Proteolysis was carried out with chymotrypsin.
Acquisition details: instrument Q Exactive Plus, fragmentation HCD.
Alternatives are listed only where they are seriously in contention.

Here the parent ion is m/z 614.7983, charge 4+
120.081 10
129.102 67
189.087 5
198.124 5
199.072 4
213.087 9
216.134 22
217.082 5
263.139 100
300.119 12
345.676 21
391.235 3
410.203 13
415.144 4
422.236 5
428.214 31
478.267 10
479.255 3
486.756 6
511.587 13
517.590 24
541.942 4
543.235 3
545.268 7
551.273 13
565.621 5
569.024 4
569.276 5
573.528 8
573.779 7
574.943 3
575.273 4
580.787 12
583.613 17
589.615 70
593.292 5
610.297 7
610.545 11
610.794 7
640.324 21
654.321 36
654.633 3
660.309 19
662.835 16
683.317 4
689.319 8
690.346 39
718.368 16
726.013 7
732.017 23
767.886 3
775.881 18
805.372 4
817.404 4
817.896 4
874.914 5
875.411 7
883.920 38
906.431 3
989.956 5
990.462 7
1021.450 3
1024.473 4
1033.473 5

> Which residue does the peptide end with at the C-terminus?
Phenylalanine, i.e. F.

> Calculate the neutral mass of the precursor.
With 1.00728 as the proton mass, (m/z − 1.00728) × 4 = 2455.164 Da.

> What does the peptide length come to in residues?
It has 20 residues.

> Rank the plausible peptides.
RRC(cam)KLEEMGFKDTDPDSKPF, 99%

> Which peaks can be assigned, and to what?
imm F 120.08, internal DT-CO 189.09, internal SK-H2O 198.12, internal DT-H2O 199.07, internal DP 213.09, internal SK 216.13, internal DT 217.08, y2+ 263.14, internal PDS 300.12, y6++ 345.68, y3+ 391.24, internal DPDS 415.14, b6++ 422.24, internal PDSK 428.21, y4+ 478.27, b7++ 486.76, b12+++ 517.59, b13+++ 551.27, y10++ 575.27, b9++ 580.79, b14+++ 589.62, y5+ 593.29, parent-H2O++++ 610.30, parent-NH3++++ 610.55, parent-NH3++++ isotope 610.79, b10++ 654.32, b16+++ 660.31, b17+++ 689.32, y6+ 690.35, b11++ 718.37, b18+++ 732.02, b12++ 775.88, y7+ 805.37, b13-H2O++ 817.40, b13-NH3++ 817.90, b14-H2O++ 874.91, b14-NH3++ 875.41, b14++ 883.92, b16++ 989.96, b16++ isotope 990.46, y9+ 1021.45, b17-H2O++ 1024.47, b17++ 1033.47

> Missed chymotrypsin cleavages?
Yes: after L5 and F10 (2 in all).

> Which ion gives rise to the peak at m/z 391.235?
The signal at m/z 391.235 corresponds to y3+, namely the last 3 residues (KPF), charge 1+.